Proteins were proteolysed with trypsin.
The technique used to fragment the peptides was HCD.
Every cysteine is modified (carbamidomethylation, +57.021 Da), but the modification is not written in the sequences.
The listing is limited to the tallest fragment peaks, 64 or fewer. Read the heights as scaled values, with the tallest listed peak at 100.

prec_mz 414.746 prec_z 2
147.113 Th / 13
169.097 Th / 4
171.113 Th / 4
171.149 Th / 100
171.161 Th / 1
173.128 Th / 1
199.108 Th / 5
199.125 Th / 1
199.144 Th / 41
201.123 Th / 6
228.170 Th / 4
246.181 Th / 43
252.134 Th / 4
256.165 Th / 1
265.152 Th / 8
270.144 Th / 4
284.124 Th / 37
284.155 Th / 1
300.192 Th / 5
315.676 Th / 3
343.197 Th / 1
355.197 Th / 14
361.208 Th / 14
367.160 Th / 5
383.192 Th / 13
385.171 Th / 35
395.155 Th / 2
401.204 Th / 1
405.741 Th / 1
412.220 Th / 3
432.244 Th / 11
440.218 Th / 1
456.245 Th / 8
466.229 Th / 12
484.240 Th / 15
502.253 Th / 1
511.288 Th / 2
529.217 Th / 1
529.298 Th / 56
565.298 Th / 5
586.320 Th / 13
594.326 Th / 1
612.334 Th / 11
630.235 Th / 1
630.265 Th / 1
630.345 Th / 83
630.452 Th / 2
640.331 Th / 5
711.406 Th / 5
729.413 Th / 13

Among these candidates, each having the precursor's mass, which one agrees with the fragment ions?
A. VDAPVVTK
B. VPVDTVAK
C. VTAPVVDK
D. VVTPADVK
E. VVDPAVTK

D

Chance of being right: 99%
Fragment assignments: [(171.15, "a2"), (630.35, "y6"), (529.30, "y5"), (246.18, "y2"), (199.14, "b2"), (284.12, "internal-PAD"), (385.17, "internal-TPAD"), (361.21, "y3"), (729.41, "y7"), (147.11, "y1"), (383.19, "internal-PADV"), (432.24, "y4"), (612.33, "y6-H2O"), (265.15, "y5++"), (201.12, "internal-VT"), (199.11, "internal-TP"), (565.30, "b6-H2O"), (711.41, "y7-H2O"), (300.19, "b3"), (252.13, "internal-TPA-H2O"), (169.10, "internal-PA"), (270.14, "internal-TPA"), (171.11, "internal-TP-CO"), (228.17, "y2-H2O"), (315.68, "y6++"), (511.29, "y5-H2O"), (343.20, "y3-H2O"), (173.13, "internal-VT-CO"), (405.74, "precursor-H2O++")]